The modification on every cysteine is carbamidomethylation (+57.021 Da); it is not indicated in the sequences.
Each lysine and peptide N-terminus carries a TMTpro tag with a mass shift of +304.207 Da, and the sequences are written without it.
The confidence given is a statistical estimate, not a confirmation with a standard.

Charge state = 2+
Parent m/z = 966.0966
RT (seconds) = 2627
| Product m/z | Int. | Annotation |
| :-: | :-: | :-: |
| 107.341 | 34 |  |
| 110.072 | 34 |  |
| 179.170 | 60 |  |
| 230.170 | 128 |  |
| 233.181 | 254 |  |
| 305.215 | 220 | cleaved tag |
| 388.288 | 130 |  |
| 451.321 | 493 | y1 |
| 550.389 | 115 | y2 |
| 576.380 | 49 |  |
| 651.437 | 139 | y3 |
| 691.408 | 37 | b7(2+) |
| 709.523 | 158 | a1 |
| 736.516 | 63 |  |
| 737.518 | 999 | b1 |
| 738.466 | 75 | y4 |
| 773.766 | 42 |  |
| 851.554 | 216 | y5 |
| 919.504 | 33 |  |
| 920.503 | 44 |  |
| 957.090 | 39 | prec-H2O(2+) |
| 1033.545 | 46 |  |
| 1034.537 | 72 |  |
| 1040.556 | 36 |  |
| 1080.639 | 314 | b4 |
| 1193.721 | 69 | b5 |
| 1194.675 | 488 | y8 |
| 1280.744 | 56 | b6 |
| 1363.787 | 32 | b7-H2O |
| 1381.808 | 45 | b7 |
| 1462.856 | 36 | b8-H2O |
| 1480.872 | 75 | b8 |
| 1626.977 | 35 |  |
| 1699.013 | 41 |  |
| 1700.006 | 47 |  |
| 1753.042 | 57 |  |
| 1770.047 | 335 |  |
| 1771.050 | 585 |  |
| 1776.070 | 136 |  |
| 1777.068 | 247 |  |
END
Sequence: KPMDLSTVK
Match probability: 99%
Mods: only the fixed ones; Formula: C68[13C]21H154N14[15N]6O23S; Precursor error: +2.2 ppm; Explained intensity: 59%; Source protein: E3 ubiquitin-protein ligase TRIM33 (TRIM33, Q9UPN9); Residues: 999-1007; Protein's organism: Homo sapiens; Precursor neutral mass: 1930.179 Da

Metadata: This one is from Homo sapiens. Cells heated 3 min at 8 temperatures (41–63 °C), freeze-thaw lysis, soluble fraction digested with Lys-C/trypsin, TMTpro 16-plex labeled (two cell lines per set), HiRIEF fractionation (pI 3-10), nanoLC C18 on Q Exactive HF, DDA top5 HCD. Experimental condition: material: cells; health: childhood B cell precursor acute lymphoblastic leukemia; extract: soluble protein after heat treatment; fraction: 55. The proteins were cleaved with trypsin. The mass spectrometer used was Q Exactive HF, with HCD as the fragmentation method.